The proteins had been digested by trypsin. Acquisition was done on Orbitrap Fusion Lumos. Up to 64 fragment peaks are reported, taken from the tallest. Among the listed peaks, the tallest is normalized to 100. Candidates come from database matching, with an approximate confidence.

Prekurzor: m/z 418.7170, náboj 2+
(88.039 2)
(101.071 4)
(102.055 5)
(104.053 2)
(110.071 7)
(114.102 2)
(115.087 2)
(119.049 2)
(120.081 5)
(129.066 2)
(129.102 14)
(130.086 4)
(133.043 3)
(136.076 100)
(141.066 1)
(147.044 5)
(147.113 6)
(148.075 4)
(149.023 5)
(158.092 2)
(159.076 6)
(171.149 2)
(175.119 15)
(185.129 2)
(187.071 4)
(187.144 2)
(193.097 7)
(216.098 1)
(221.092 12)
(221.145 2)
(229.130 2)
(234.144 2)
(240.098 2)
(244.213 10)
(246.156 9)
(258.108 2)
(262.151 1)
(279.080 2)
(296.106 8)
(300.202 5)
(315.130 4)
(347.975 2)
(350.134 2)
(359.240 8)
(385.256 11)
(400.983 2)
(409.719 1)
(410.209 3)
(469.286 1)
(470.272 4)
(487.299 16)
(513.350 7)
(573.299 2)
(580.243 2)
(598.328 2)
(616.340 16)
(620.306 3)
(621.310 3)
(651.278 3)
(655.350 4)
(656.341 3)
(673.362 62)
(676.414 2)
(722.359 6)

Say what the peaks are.
101.071 = Q immonium, 102.055 = E immonium, 136.076 = Y immonium, 158.092 = y(1)-NH3, 159.076 = internal GE-CO, 175.119 = y(1), 185.129 = internal IA, 187.071 = internal GE, 193.097 = a(2), 221.092 = b(2), 229.130 = y(2)-NH3, 240.098 = internal EQ-H2O, 246.156 = y(2), 258.108 = internal EQ, 315.130 = internal GEQ, 350.134 = b(3), 359.240 = y(3), 469.286 = y(4)-H2O, 470.272 = y(4)-NH3, 487.299 = y(4), 598.328 = y(5)-H2O, 616.340 = y(5), 655.350 = y(6)-H2O, 656.341 = y(6)-NH3, 673.362 = y(6)

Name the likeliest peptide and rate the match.
#1 YGEQIAR, 99%

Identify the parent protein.
BRO1 domain-containing protein (EHI_165220, C4M203), residues 265 to 271.